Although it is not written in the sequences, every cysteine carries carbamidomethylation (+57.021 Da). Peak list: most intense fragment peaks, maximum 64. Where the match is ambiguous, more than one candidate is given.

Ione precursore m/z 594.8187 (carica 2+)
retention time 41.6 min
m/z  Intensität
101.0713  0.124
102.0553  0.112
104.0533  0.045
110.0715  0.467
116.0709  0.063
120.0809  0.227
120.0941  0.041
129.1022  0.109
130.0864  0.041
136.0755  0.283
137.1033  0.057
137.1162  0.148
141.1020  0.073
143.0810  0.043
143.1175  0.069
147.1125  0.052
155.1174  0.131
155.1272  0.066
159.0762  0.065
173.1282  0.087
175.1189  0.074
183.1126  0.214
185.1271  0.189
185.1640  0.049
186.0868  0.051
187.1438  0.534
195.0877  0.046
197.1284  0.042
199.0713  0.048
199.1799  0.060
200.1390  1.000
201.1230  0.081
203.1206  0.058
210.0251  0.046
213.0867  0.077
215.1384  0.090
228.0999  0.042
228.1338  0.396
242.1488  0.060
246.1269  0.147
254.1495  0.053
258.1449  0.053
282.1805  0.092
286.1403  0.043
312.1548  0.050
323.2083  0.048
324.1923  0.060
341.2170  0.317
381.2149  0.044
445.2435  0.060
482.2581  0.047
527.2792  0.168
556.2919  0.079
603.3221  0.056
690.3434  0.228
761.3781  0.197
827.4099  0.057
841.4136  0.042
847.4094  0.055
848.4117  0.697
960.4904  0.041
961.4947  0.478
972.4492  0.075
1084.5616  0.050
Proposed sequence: NLLSAYGEVGR(+10)
Match probability: 99%
Modifications: a heavy SILAC label on R11; Calculated mass: 1187.6174 Da; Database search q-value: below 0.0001; Organism: Homo sapiens; Stretches of unproven order: N1-L2, G7-E8
Explained peaks: 185.1271 y1, 242.1488 y2, 527.2792 y5, 690.3434 y6, 761.3781 y7, 961.4947 y9, 228.1338 b2, 341.2170 b3, 848.4117 b8, 323.2083 b3-H2O, 324.1923 b3-NH3, 482.2581 b5-NH3, 200.1390 a2, 159.0762 internal-SA, 173.1282 internal-LS-CO, 183.1126 internal-LS-H2O, 201.1230 internal-LS, 286.1403 internal-GEV, 102.0553 imm. E, 136.0755 imm. Y

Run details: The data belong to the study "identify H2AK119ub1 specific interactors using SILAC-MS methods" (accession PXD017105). The origin of the sample is Homo sapiens. Sample conditions: strain: HEK293T; material: nuclear extract pull-down; extract: mononucleosome pull-down, in-gel digest; bait: H2AK119ub1 mononucleosome and unmodified H2A mononucleosome mixed. Enzymatic digestion was performed using trypsin. Run on Q Exactive, fragmented with HCD.